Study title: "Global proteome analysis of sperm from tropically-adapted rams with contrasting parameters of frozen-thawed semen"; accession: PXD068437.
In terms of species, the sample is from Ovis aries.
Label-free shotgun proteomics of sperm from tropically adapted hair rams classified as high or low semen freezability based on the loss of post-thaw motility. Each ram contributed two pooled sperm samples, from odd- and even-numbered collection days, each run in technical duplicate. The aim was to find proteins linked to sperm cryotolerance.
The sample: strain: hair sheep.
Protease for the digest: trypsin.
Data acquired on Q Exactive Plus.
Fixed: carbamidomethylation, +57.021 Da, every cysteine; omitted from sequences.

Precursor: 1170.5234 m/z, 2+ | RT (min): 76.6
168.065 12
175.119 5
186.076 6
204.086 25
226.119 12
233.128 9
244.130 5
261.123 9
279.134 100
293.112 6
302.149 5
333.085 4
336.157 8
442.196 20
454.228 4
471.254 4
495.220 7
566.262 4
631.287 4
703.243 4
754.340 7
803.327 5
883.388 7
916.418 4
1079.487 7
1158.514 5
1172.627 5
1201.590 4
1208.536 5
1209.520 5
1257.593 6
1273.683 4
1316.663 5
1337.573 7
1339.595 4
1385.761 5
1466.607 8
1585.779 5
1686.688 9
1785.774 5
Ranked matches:
* DKNLCGDLYEEEYGVIYPY: secure
PTMs: only the fixed ones
Elemental formula: C106H150N22O36S
Calculated monoisotopic mass: 2339.0304 Da
Share of listed intensity explained: 60%
Cleavages seen: 13 of 18
From protein: CUB domain-containing protein (JEQ12_011725, A0A836CSK9)
Species: Ovis aries
Neutral mass: 2339.032 Da
Cleavage: one end was not made by the enzyme
Order not fixed by the main ion series: D1-K2, N3-L4, G6-D7, Y13-G14, P18-Y19
Matched peaks:
226.119 b2-H2O
244.130 b2
261.123 y2-H2O
279.134 y2
293.112 internal YE
333.085 internal CGD
442.196 y3
454.228 b4-NH3
471.254 b4
631.287 b5
803.327 b7
916.418 b8
1079.487 b9
1208.536 b10
1337.573 b11
1466.607 b12
1686.688 b14
1785.774 b15